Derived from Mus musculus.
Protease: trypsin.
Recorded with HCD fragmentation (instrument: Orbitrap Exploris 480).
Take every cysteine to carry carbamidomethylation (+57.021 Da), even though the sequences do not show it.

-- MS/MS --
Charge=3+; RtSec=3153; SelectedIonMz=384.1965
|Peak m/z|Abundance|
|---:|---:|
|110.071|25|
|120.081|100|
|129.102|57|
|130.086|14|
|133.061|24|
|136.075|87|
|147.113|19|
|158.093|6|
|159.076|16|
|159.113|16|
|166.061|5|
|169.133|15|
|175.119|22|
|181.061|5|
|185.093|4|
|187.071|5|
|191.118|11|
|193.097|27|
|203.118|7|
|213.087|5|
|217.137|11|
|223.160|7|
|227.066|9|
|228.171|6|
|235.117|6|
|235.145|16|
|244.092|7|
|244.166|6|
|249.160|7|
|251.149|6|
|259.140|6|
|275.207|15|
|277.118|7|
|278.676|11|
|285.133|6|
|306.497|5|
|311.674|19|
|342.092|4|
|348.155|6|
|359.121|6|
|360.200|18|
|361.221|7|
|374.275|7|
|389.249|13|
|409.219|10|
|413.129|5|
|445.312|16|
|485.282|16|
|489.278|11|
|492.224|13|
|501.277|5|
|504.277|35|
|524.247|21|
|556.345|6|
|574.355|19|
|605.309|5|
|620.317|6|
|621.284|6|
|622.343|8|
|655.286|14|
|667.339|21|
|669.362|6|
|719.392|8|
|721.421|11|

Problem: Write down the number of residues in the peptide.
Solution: Residues: 10.

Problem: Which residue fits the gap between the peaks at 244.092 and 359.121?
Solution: Between the peaks lies a gap of 115.029, matching aspartate (D), for which the residue mass is 115.027.

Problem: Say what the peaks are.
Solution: y1 +K 147.113 | y2 +K 275.207 | y3 +V 374.275 | y4 +A 445.312 | y4++ 223.160 | y5 +E 574.355 | y6 +F 721.421 | b2 +DQ 244.092 | b3 +D 359.121 | y1-H2O 129.102 | y1-NH3 130.086 | y5-H2O 556.345 | y5-H2O++ 278.676 | b2-NH3 227.066 | b3-NH3 342.092 | b4-NH3 413.129 | int. AFE 348.155 | imm F 120.081

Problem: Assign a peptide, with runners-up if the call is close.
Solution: DQDAFEAVKK
Confidence: high, 99%

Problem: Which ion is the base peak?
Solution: Identity of m/z 120.081: imm F - the immonium ion of phenylalanine.

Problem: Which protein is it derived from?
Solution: Structural maintenance of chromosomes protein 2 (Smc2, Q8CG48), residues 447 to 456.

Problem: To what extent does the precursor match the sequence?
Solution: The deviation from the calculated m/z of 384.1961 is +0.9 ppm.

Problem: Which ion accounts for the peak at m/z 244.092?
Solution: m/z 244.092 is identified as b2, representing the first 2 residues (DQ), charge 1+.